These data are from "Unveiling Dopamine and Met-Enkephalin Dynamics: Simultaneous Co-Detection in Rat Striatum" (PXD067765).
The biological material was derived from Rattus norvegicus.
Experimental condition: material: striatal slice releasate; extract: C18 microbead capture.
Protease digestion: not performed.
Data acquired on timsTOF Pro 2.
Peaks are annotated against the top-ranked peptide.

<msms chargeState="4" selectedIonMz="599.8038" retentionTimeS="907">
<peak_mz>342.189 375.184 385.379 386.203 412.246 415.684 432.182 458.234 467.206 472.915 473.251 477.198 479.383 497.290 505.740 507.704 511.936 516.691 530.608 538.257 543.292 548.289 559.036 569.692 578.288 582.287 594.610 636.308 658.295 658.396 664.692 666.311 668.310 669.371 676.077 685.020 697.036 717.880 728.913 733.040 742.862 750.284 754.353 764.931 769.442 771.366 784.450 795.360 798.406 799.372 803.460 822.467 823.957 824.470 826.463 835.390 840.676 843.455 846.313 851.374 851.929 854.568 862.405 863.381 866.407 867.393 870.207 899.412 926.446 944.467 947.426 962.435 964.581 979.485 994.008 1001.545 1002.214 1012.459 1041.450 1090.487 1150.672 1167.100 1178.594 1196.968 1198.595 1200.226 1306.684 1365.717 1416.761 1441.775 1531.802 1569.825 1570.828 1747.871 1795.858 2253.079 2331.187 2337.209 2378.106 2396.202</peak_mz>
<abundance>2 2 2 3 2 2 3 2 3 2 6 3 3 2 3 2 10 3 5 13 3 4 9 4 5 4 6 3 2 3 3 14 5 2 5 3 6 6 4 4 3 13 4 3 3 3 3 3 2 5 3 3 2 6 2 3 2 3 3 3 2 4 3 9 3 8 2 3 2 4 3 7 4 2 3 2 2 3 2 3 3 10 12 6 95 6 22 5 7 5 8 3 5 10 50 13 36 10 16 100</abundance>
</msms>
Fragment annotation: precursor+ at 2396.20; precursor++ at 1198.60; y11+ at 1306.68; y5+ at 666.31; y4+ at 538.26; y19+ at 2253.08; b6+ at 750.28; y10+ at 1178.59; y13+++ at 511.94; b7+ at 863.38; b8+ at 962.44; y12-H2O+ at 1416.76; y12++ at 717.88; b12+++ at 473.25; b7-CH4SO+ at 799.37; b7++ at 432.18; y6+ at 795.36; b7-NH3+ at 846.31; y7+ at 866.41; b9+ at 1090.49; y3+ at 467.21; b11-H2O++ at 636.31; y14++ at 823.96; y8+ at 979.49
ID: (+42.01)-TM(+15.99)DKSELVQKAKLAEQAERY
Estimated confidence: very strong, 99%
Modified residues: acetylation on the N-terminus and oxidation on M2
Molecular formula: C102H170N28O36S
Monoisotopic mass: 2395.2053 Da
Error: -8.0 ppm
Explained intensity: 49%
Protein: 14-3-3 protein beta/alpha (Ywhab, P35213)
Residues: 2-21
Organism: Rattus norvegicus
Neutral mass: 2395.186 Da